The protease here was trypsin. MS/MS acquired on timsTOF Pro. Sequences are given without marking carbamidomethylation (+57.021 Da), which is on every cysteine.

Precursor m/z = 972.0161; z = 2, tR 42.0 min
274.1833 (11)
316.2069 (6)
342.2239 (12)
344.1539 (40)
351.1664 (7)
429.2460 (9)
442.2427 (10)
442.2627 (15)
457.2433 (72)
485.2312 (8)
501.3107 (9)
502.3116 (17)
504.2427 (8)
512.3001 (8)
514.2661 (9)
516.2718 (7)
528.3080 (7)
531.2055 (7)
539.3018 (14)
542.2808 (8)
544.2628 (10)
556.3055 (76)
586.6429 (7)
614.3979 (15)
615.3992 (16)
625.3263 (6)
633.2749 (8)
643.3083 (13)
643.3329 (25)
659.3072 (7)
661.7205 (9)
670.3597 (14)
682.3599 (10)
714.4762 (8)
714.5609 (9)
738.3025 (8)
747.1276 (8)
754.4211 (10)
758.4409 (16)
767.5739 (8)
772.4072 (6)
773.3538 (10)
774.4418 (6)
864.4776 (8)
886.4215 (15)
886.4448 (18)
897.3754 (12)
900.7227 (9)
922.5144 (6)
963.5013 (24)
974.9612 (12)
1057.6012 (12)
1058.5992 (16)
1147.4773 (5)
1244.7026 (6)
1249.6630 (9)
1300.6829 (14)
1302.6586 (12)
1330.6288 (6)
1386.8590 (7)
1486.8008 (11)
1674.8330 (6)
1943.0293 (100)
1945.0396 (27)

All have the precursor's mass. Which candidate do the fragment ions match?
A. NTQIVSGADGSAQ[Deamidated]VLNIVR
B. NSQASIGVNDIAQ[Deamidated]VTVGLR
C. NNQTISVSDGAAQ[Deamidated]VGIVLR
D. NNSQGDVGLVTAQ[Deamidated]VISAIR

A. How many b and y ions match? 12 for A, 0 for B, 0 for C and 0 for D.

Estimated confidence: 90%
Fragment matches: {"556.3055": "b5", "457.2433": "b4", "344.1539": "b3", "643.3329": "b6", "963.5013": "prec-NH3++", "614.3979": "y5", "886.4215": "b9", "442.2627": "int TQIV", "1300.6829": "y13", "1057.6012": "y10", "274.1833": "y2", "1486.8008": "y15", "682.3599": "b7-H2O", "501.3107": "y4", "429.2460": "a4", "864.4776": "y17++", "528.3080": "a5", "625.3263": "b6-H2O"}